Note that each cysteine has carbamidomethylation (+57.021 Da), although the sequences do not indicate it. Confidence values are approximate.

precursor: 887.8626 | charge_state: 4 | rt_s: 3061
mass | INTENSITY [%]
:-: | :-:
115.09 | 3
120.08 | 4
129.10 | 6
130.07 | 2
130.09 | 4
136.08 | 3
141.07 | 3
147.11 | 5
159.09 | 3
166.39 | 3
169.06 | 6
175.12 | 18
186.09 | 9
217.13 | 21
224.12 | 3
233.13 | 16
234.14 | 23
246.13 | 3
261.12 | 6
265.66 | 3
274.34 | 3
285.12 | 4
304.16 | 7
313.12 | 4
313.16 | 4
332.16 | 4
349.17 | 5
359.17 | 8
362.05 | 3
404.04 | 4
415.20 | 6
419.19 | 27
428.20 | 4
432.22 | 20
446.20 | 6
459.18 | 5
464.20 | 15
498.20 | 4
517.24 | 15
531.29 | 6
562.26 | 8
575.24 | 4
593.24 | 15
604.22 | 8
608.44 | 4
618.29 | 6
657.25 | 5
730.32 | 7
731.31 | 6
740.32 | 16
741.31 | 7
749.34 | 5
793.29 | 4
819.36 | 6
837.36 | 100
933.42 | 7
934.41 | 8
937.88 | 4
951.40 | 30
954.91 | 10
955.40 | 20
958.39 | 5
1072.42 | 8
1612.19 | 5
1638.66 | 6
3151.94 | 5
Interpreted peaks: {"120.08": "imm F", "129.10": "y1-18", "130.09": "y1-17", "136.08": "imm Y", "147.11": "y1", "159.09": "imm W", "186.09": "int(AN)", "233.13": "int(PY-28)", "234.14": "y2", "261.12": "int(PY)", "332.16": "int(PYA)", "349.17": "y3", "359.17": "int(NPF)", "419.19": "y7(2+)", "446.20": "int(PFGGS)", "464.20": "y4", "575.24": "y5-18", "593.24": "y5", "604.22": "int(PFEDD)", "740.32": "y6", "819.36": "y7-18", "837.36": "y7", "951.40": "y8", "954.91": "y19-17(2+)", "955.40": "y19-17(2+) 13C"}
Proposed sequence: [Carbamyl]-QPYATEWSDDESGNPFGGSETNGGANPFEDDSK
Confidence: high, 90%
Runners-up: none
Molecular formula: C149H206N40O62 | Error: +0.5 ppm | Matched intensity: 58% | Cleavages seen: 8 of 32 | Protein match: Protein kinase C and casein kinase substrate in neurons protein 1 (PACSIN1, Q9BY11) | Position in protein: 354-386 | Species: Homo sapiens | Measured neutral mass: 3547.421 Da | Order taken from the database: Q1-A25

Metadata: The sample was prepared from Homo sapiens. Note that fragmentation was by HCD.